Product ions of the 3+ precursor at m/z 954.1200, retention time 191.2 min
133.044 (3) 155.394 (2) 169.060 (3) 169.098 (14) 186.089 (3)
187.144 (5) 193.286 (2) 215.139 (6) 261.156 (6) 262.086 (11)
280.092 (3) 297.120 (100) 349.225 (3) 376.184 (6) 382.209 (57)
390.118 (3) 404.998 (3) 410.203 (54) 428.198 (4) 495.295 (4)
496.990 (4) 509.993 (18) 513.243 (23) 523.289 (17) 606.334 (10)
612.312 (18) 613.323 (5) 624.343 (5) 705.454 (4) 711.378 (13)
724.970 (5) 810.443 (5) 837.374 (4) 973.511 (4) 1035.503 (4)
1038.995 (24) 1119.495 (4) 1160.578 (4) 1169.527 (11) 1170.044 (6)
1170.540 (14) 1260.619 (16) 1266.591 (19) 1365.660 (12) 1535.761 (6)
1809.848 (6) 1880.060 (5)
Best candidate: [Gln->pyro-Glu]-QGQIITC[Carbamidomethyl]PAVC[Carbamidomethyl]NFQTGEYVVVHDNK - 0.99
Molecular formula: C124H190N34O40S2; Calculated mass: 2859.3320 Da; Cleavages seen: 16 of 24; Taxon: Homo sapiens; Precursor neutral mass: 2859.338 Da; Stretches of unproven order: Q1-G2, P8-V10, C11-N12, F13-Q14, T15-E17, N24-K25
Identified fragments:
133.044 imm(C(cam))
169.060 b2
169.098 internal PA
186.089 internal GQ
187.144 internal IT-CO
215.139 internal IT
261.156 y2
262.086 internal TC[Carbamidomethyl]
280.092 b3-NH3
297.120 b3
376.184 y3
382.209 a4
410.203 b4
428.198 internal C[Carbamidomethyl]PAV
495.295 a5
513.243 y4
523.289 b5
606.334 b6-H2O
612.312 y5
624.343 b6
711.378 y6
810.443 y7
973.511 y8
1038.995 y18 2+
1169.527 y20 2+
1260.619 y11
1535.761 y13
1809.848 y15

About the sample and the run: Sampled organism(s): Homo sapiens. The sample: strain: HEK293T; material: cells; method: Q Exactive, data-dependent MS/MS. Proteolysis: trypsin. Ion dissociation was performed by HCD.